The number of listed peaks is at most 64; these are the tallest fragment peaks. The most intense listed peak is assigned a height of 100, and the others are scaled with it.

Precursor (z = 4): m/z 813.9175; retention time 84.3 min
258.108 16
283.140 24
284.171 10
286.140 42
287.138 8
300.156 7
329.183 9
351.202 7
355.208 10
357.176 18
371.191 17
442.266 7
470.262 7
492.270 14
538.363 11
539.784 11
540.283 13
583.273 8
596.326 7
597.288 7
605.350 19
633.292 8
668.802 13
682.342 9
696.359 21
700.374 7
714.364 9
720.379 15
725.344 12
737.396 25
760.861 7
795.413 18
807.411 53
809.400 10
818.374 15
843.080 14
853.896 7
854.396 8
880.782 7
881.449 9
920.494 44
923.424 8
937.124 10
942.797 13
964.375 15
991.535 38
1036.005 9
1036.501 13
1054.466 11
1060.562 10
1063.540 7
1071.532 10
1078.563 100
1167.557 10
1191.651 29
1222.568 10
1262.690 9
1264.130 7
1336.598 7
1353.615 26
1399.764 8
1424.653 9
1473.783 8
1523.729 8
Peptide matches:
1. KKVADALTNAVAHVDDMPNALSALSDLHAHK (probable, 90%)
Explained intensity: 67% | Bonds covered: 18 of 30 | Protein match: Hemoglobin subunit alpha (HBA1, P69905) | Position in protein: 61-91 | Species: Homo sapiens | Observed mass: 3251.641 Da | Residues the ladder does not order: K1-A4, D5-A6, N9-V11, H13-M17, P18-N19, H30-K31
Peak annotations: int. ADA at 258.108, int. PNA at 283.140, y2 at 284.171, int. VAD at 286.140, int. DAL at 300.156, int. LTN at 329.183, y3 at 355.208, int. VADA at 357.176, int. ADAL at 371.191, y4 at 492.270, y10 2+ at 539.784, y10 2+ M+1 at 540.283, y11 2+ at 596.326, y5 at 605.350, y6 at 720.379, y14 2+ at 737.396, y7 at 807.411, y23 3+ at 809.400, y24 3+ at 843.080, y25 3+ at 880.782, b17-H2O 2+ at 881.449, y8 at 920.494, y27 3+ at 942.797, y9 at 991.535, y19 2+ at 1036.005, y19 2+ M+1 at 1036.501, y10-H2O at 1060.562, y20 2+ at 1071.532, y10 at 1078.563, y11 at 1191.651, y12 at 1262.690, y24 2+ at 1264.130, y14 at 1473.783

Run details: Source organism: Homo sapiens. Conditions of this sample: material: lung tissue; clinical group: adjacent non-malignant lung tissue; method: nanoLC-MS/MS, Q Exactive Plus, data-dependent, label-free. Fragmentation mode: HCD.